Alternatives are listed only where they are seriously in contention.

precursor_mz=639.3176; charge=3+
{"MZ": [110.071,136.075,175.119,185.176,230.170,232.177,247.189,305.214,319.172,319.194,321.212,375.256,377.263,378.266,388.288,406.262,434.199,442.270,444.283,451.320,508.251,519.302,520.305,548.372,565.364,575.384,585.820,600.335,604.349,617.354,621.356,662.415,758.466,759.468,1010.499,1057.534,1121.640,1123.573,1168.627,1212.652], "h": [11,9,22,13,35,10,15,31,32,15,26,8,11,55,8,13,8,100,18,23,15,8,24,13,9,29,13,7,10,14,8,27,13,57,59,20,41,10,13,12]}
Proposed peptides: {"[TMTpro]-SNDSTDGEPEEK[TMTpro]": "low"}
Neutral mass: 1914.931 Da
Ions assigned: 451.320 y1; 305.214 cleaved tag
Another precursor seems to contribute: [TMTpro]-TNPPGGK[TMTpro] (2+), giving 520.305 b2; 565.364 y3; 617.354 b3; 662.415 y4; 759.468 y5

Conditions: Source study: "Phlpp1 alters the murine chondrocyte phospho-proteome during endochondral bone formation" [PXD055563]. The sample comes from Mus musculus. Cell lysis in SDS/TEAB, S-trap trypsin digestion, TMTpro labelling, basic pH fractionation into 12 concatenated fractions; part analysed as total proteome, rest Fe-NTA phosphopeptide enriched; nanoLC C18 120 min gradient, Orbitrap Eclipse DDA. Recorded for this sample: material: chondrocytes; extract: total protein (unenriched); fraction: 07. Enzyme: trypsin.